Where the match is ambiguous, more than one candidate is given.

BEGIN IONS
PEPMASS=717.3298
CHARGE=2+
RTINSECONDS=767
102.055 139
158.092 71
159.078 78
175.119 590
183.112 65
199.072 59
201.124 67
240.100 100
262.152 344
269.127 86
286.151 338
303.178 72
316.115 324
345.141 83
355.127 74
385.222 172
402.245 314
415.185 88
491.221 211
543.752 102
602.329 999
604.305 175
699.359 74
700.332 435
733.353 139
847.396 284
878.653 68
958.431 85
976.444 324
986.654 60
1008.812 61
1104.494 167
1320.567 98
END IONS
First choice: LSEQENEINDSR, 0.99
PTMs: none; Elemental formula: C56H92N18O26; Calculated mass: 1432.6430 Da; Error: +1.4 ppm; Share of listed intensity explained: 46%; Cleavages seen: 10 of 11; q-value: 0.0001; Protein match: Sensitive to high expression protein 9, mitochondrial (SHE9, Q04172); Residues: 109-120; Species: Saccharomyces cerevisiae
Assignments: immonium E 102.055, y1-NH3 158.092, y1 175.119, b2-H2O 183.112, b2 201.124, y2 262.152, int. SEQ 345.141, y4 491.221, y9-H2O 2+ 543.752, y5 604.305, y6 733.353, y7 847.396, y8-H2O 958.431, y8 976.444, y9 1104.494, y11 1320.567

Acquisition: The specimen is from Saccharomyces cerevisiae. Proteolytic enzyme: trypsin. Fragmentation mode: HCD.